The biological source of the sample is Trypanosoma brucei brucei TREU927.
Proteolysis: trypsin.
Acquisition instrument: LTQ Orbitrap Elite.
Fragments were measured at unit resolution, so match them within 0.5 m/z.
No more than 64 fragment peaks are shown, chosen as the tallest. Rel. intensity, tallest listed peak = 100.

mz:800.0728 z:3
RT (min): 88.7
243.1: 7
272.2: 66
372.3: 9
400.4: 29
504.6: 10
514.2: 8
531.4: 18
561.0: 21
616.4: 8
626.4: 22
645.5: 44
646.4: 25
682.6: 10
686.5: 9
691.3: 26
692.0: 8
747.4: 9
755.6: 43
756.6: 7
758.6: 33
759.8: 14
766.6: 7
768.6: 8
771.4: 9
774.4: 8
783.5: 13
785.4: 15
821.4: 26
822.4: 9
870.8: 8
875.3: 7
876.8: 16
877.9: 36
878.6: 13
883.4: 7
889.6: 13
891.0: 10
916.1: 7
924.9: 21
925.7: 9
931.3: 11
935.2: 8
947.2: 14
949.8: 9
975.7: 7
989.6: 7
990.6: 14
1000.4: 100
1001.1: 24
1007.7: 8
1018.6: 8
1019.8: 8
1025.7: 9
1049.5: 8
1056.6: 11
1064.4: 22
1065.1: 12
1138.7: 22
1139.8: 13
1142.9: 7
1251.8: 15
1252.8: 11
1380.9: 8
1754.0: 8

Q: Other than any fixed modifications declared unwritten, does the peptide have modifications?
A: No, there is none to report.

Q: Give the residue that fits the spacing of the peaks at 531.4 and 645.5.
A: The distance between the peaks is 114.1, which fits the residue mass of asparagine (N), 114.0.

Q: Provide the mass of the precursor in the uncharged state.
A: 2397.197 Da. Working: subtract the proton mass 1.00728 from the m/z, then multiply by 3.

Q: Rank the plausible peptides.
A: TPGPTVEEITLLEEMINMQPR
Assignment confidence: secure

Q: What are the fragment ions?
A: 1000.4 b18²⁺ | 272.2 y2 | 645.5 y5 | 755.6 b14²⁺ | 877.9 b16²⁺ | 758.6 y6 | 400.4 y3 | 821.4 b15²⁺ | 691.3 b13²⁺ | 1064.4 b19²⁺ | 1138.7 b11 | 626.4 b12²⁺ | 561.0 b11-H2O²⁺ | 531.4 y4 | 1251.8 b12 | 759.8 y6 isotope | 889.6 y7 | 1139.8 b11 isotope | 783.5 a8 | 1252.8 b12 isotope | 682.6 b7 | 504.6 b10-H2O²⁺ | 1025.7 b10 | 1380.9 b13 | 1018.6 y8 | 1754.0 b16

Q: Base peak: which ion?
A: The ion observed at m/z 1000.4 is b18²⁺. It represents the first 18 residues (TPGPTVEEITLLEEMINM), charge 2+.

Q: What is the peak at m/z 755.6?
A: The peak at m/z 755.6 belongs to b14²⁺, i.e. the first 14 residues (TPGPTVEEITLLEE), charge 2+.

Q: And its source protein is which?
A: Uncharacterized protein (Tb10.70.5900, Q38C50), residues 579 to 599.

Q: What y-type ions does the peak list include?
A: y2, y3, y4, y5, y6, y7 and y8.